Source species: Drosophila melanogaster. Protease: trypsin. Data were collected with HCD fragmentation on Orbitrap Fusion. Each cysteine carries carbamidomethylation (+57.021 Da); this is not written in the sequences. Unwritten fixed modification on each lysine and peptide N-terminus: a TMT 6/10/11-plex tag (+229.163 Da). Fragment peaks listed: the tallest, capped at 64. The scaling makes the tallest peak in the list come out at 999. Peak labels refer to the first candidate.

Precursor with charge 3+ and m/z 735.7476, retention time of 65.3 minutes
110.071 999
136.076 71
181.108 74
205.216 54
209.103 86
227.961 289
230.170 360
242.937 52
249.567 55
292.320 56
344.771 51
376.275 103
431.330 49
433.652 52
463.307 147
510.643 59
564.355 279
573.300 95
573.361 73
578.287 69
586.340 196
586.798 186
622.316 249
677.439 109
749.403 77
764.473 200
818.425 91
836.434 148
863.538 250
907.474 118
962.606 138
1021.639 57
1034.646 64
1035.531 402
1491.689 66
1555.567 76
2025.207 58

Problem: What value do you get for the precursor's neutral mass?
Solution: From (m/z − 1.00728) × 3 we get 2204.221 Da.

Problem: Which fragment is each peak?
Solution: 376.275 (y(1)), 463.307 (y(2)), 564.355 (y(3)), 677.439 (y(4)), 764.473 (y(5)), 863.538 (y(6)), 962.606 (y(7)), 586.340 (b(4)), 749.403 (b(5)), 836.434 (b(6)), 907.474 (b(7)), 1035.531 (b(8)), 586.798 (b(9)++), 622.316 (b(10)++), 818.425 (b(6)-H2O), 578.287 (b(9)-NH3++), 181.108 (internal HA-CO), 209.103 (internal HA), 110.071 (immonium H), 136.076 (immonium Y), 230.170 (cleaved tag)

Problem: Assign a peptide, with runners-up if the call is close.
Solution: ALGDYSAQHAVVSITSK
Reliability: 99%

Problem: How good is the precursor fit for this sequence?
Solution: Since the calculated m/z is 735.7475, the error works out to +0.1 ppm.

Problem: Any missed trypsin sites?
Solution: No, none.

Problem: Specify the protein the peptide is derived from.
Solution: Apolipophorins (apolpp, Q9V496), residues 1648 to 1664.